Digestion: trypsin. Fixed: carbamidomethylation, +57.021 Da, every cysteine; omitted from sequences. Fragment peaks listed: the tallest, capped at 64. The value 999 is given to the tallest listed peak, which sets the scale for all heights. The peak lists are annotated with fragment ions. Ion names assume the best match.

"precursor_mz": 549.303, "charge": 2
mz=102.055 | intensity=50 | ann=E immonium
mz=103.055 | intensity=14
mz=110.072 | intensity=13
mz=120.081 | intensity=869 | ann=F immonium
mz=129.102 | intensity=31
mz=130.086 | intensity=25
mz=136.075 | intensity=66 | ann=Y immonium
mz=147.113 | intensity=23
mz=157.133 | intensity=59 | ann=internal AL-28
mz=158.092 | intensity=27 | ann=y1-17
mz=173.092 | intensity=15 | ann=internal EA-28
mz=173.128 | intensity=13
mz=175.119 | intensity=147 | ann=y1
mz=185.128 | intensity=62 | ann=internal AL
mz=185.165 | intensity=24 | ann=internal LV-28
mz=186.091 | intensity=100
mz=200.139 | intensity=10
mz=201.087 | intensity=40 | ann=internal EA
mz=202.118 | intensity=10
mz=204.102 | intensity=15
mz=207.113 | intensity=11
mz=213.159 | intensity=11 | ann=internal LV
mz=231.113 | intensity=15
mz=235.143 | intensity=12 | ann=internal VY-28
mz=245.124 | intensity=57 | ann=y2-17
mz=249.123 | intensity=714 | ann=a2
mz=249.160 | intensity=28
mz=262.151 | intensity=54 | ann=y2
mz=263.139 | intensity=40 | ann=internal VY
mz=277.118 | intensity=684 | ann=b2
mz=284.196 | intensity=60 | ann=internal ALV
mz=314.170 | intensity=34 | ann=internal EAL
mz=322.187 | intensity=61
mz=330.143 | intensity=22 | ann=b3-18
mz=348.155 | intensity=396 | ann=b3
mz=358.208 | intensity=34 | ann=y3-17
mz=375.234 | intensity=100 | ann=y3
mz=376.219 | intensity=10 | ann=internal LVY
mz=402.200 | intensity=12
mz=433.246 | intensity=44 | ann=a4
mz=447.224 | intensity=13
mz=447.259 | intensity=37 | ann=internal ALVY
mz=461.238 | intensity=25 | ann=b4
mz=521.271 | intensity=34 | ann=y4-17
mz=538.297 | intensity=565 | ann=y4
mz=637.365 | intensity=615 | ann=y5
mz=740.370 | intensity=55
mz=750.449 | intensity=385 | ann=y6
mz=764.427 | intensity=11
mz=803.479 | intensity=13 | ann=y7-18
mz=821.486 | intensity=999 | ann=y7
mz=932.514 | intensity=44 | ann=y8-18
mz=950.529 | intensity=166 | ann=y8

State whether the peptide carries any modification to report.
Nope.

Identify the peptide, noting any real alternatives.
FEALVYLSR (prob. 99%)

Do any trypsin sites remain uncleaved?
None.